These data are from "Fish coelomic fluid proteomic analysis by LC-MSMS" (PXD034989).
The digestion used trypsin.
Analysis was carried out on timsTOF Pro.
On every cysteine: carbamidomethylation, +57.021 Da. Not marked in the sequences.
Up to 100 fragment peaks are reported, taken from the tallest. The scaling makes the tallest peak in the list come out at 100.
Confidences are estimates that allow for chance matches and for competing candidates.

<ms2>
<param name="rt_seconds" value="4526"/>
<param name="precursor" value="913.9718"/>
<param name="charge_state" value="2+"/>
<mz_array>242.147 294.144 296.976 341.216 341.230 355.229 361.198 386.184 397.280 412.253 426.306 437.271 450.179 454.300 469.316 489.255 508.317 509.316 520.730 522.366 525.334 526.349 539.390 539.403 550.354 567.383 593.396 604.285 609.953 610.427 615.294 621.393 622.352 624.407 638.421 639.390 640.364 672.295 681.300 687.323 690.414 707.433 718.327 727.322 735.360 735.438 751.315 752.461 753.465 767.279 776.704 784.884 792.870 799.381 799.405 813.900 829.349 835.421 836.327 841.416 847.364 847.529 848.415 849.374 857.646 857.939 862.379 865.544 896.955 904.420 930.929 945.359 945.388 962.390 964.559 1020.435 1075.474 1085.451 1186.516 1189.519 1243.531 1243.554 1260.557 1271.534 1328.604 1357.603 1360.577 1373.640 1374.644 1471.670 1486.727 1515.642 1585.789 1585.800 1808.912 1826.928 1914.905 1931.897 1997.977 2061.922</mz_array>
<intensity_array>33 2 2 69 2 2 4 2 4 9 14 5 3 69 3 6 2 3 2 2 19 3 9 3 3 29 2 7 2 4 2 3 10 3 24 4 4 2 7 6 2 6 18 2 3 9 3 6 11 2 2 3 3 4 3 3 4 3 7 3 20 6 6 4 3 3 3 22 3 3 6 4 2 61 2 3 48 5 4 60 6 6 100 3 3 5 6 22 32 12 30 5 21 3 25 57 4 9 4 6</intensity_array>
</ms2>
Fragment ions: 1260.557 (y10) | 454.300 (b4) | 341.216 (b3) | 962.390 (y7) | 1189.519 (y9) | 1826.928 (precursor) | 1075.474 (y8) | 242.147 (b2) | 1374.644 (y11 M+1) | 1486.727 (y12) | 567.383 (b5) | 638.421 (b6) | 865.544 (b8) | 1373.640 (y11) | 847.364 (y6) | 718.327 (y5) | 426.306 (a4) | 735.438 (b7-NH3) | 412.253 (internal-IIAN) | 539.390 (a5) | 604.285 (y4) | 752.461 (b7) | 489.255 (y3) | 1243.531 (y10-NH3) | 847.529 (b8-H2O) | 848.415 (y14-H2O^2) | 687.323 (y11^2) | 437.271 (b4-NH3) | 361.198 (y2) | 397.280 (internal-VIIA) | 610.427 (a6) | 945.359 (y7-NH3) | 829.349 (y6-H2O) | 550.354 (b5-NH3) | 735.360 (y12-NH3^2) | 784.884 (y13-NH3^2) | 1585.800 (y13) | 621.393 (b6-NH3)
Match: LQVIIANLDENDQWR
Est. probability: 0.99
Modified residues: none
Monoisotopic mass: 1825.9323 Da
Mass error: -1.8 ppm
Share of listed intensity explained: 74%
Bonds covered: 12 of 14
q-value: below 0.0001
From protein: Vitellogenin-2-like (LOC116055327, A0A8D0B0Y1)
Location: 1252-1266